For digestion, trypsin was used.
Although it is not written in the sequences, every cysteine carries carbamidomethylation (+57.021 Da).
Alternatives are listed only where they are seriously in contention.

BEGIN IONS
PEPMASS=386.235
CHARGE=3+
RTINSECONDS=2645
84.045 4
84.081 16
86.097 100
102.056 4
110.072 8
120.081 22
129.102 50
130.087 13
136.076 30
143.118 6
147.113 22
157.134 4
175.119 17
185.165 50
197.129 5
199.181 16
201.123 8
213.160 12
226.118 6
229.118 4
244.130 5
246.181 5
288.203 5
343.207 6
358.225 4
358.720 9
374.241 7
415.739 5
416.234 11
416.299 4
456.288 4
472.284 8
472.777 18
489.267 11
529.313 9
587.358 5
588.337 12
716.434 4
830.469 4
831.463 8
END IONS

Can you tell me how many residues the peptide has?
Length: 11 residues.

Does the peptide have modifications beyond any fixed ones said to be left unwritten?
Yes, it carries deamidation on N7.

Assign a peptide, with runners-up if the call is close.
{"VLLDKVN[+0.9840]GAVK": "near certain"}

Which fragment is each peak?
147.113 is y1; 246.181 is y2; 374.241 is y4; 489.267 is y5; 588.337 is y6; 716.434 is y7; 358.720 is y7^2; 831.463 is y8; 416.234 is y8^2; 472.777 is y9^2; 529.313 is y10^2; 213.160 is b2; 129.102 is y1-H2O; 130.087 is y1-NH3; 185.165 is a2; 201.123 is internal-LD-CO; 229.118 is internal-LD; 244.130 is internal-DK; 84.081 is immonium K-NH3; 86.097 is immonium L/I

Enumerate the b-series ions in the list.
b2.

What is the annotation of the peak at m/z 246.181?
m/z 246.181 represents y2, namely the last 2 residues (VK), charge 1+.

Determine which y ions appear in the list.
y1, y2, y4, y5, y6, y7, y8, y9 and y10.

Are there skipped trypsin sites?
1 (after K5).